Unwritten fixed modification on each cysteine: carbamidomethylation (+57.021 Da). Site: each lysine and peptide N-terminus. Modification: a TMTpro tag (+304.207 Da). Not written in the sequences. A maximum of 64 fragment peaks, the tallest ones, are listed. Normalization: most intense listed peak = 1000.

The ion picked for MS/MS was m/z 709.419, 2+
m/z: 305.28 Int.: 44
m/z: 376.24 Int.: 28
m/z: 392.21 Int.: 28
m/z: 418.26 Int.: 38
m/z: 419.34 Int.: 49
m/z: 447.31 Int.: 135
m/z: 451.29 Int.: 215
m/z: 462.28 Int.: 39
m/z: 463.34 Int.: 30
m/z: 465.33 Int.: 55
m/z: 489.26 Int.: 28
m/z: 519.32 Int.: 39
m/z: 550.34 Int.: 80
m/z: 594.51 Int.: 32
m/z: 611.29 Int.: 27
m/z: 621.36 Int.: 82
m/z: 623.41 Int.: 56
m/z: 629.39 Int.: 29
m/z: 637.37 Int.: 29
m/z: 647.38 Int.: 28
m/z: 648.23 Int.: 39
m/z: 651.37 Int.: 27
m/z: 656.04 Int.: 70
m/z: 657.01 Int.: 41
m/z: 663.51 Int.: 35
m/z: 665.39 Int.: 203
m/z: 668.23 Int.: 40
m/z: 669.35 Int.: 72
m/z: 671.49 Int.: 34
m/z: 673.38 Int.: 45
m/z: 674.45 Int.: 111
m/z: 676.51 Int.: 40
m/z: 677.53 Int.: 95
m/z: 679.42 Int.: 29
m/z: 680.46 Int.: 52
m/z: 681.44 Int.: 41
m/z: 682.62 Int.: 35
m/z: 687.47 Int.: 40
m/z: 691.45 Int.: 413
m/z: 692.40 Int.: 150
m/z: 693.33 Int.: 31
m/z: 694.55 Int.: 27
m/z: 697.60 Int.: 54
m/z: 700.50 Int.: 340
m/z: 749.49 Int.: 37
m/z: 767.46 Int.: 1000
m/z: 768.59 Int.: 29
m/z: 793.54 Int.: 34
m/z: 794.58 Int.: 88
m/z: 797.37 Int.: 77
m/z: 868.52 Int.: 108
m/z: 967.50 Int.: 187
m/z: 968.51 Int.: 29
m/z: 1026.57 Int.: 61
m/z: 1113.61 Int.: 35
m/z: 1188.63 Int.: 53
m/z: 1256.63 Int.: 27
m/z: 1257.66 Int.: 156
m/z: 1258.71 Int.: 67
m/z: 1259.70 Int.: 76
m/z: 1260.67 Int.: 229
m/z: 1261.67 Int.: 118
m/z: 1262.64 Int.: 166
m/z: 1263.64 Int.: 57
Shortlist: {"SGGYQAVK": "firm"}
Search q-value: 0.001
Organism: Homo sapiens
Explained peaks: 392.21 is b1; 451.29 is y1; 550.34 is y2; 621.36 is y3; 651.37 is b4-H2O; 669.35 is b4; 700.50 is precursor-H2O++; 749.49 is y4; 797.37 is b5; 868.52 is b6; 967.50 is b7; 968.51 is b7 isotope; 1026.57 is y7

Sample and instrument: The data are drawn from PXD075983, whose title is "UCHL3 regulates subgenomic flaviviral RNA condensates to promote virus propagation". Taxon: Homo sapiens. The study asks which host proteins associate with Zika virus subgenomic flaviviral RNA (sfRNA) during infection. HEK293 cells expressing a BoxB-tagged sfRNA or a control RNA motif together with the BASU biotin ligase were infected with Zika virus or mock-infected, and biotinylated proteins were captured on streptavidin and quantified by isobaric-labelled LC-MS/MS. Cleaved with trypsin. The peptide ions were fragmented by CID; the mass spectrometer was Q Exactive HF. Fragment masses are of low resolution, good to about 0.5 m/z.